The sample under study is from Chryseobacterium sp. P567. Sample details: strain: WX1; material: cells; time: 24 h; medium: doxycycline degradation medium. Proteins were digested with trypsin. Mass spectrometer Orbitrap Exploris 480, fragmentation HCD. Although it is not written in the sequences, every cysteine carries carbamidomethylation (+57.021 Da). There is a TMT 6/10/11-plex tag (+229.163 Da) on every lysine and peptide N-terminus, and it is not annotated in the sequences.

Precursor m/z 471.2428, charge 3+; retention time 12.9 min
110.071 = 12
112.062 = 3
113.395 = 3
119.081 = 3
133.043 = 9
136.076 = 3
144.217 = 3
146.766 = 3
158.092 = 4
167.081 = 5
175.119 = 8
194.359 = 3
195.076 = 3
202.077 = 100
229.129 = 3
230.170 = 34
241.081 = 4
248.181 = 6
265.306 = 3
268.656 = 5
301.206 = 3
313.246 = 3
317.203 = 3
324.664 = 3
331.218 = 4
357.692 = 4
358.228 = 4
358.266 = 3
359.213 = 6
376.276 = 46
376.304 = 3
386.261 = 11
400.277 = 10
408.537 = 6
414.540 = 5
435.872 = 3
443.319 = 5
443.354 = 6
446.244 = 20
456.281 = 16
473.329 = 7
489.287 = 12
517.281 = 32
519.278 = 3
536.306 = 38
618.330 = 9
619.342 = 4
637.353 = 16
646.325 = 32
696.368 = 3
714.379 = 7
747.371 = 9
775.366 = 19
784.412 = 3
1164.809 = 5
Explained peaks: 376.28: y1+ +K | 536.31: y2+ +C | 268.66: y2++ | 637.35: y3+ +T | 359.21: b1+ +E | 446.24: b2+ +S | 517.28: b3+ +A | 646.33: b4+ +E | 775.37: b5+ +E | 358.27: y1-H2O+ | 519.28: y2-NH3+ | 619.34: y3-H2O+ | 331.22: a1+ | 489.29: a3+ | 618.33: a4+ | 747.37: a5+ | 133.04: immonium C(cam) | 230.17: tag ion
Putative peptide: ESAEETCK (0.99)
Chemical formula: C52[13C]8H100N12[15N]2O22S
Precursor mass error: -0.0 ppm
Order not shown by the fragments: none